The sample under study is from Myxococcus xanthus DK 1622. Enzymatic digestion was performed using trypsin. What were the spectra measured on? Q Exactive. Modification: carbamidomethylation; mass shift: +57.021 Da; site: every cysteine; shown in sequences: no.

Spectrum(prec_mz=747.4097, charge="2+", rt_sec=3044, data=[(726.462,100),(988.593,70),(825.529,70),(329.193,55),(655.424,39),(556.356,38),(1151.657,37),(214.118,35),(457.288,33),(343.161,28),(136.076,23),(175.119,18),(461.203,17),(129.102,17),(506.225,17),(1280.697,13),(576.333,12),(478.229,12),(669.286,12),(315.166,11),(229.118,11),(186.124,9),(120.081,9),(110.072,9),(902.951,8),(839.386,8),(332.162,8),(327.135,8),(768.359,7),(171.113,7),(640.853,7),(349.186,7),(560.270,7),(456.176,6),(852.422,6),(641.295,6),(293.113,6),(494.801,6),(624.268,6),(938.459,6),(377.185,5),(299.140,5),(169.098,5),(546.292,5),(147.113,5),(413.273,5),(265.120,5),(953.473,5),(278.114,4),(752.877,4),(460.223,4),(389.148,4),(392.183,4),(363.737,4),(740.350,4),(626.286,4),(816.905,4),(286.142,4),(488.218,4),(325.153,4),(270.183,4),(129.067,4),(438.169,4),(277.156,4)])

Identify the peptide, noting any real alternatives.
GGVEYYVAVVKPGR
How sure: 0.99

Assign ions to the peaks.
175.119 → y1
329.193 → y3
457.288 → y4
556.356 → y5
655.424 → y6
726.462 → y7
363.737 → y7^2+
825.529 → y8
413.273 → y8^2+
988.593 → y9
494.801 → y9^2+
1151.657 → y10
576.333 → y10^2+
1280.697 → y11
640.853 → y11^2+
214.118 → b3
343.161 → b4
506.225 → b5
669.286 → b6
768.359 → b7
839.386 → b8
938.459 → b9
325.153 → b4-18
488.218 → b5-18
186.124 → a3
315.166 → a4
478.229 → a5
641.295 → a6
171.113 → VA internal
229.118 → VE internal
265.120 → EY-28 internal
270.183 → VAV internal
293.113 → EY internal
299.140 → YY-28 internal
327.135 → YY internal
392.183 → VEY internal
438.169 → EYY-18 internal
456.176 → EYY internal
136.076 → Imm-Y

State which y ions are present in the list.
y1, y3, y4, y5, y6, y7, y8, y9, y10 and y11.